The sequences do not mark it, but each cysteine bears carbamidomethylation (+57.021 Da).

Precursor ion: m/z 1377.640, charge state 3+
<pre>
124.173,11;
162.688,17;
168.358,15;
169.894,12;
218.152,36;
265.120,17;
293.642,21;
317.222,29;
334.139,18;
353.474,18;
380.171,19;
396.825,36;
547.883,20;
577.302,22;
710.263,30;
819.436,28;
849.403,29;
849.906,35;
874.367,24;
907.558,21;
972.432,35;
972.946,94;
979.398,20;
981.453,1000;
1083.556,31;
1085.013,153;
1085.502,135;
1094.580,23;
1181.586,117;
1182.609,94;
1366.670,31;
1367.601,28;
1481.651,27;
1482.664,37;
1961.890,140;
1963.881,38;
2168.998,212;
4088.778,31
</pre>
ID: (carb)-AGEEEEKEPLPSLDVFLSRYTSEDNASFQEIMEVAK - 0.60
Peaks accounted for: 218.152 y2 | 265.120 internal YT | 317.222 y3 | 577.302 y5 | 819.436 y7 | 849.403 y15^2 | 849.906 y15^2+i | 972.432 y17-H2O^2 | 972.946 y17-NH3^2 | 981.453 y17^2 | 1094.580 y9 | 1181.586 y10 | 1366.670 y12 | 1961.890 y17

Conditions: The origin of the sample is Homo sapiens. Peptide fragmentation: HCD.